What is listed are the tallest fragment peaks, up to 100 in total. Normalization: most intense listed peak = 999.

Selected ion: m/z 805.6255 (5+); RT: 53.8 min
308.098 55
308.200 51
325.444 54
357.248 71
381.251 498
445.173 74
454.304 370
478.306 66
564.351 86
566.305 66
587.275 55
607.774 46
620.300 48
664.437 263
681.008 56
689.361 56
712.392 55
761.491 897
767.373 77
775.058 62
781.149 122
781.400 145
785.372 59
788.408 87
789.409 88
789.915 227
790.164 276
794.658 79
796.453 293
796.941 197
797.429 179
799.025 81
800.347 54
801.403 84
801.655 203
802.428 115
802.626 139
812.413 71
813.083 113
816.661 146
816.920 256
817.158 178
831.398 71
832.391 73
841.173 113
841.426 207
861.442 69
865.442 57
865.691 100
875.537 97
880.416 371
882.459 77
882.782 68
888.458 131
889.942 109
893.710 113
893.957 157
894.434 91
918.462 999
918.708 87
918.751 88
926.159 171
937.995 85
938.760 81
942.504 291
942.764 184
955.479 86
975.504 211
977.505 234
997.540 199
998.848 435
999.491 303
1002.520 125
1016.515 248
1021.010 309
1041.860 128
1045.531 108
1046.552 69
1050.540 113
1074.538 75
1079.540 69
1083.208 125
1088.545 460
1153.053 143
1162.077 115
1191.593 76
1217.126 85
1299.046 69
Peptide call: unknown

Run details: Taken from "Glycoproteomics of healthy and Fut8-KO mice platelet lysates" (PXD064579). The sample comes from Mus musculus. The sample: material: platelet lysate; extract: HILIC glycopeptide enrichment of tryptic peptides. Proteins were subjected to digestion with trypsin. Instrument and fragmentation method: Orbitrap Exploris 480, HCD.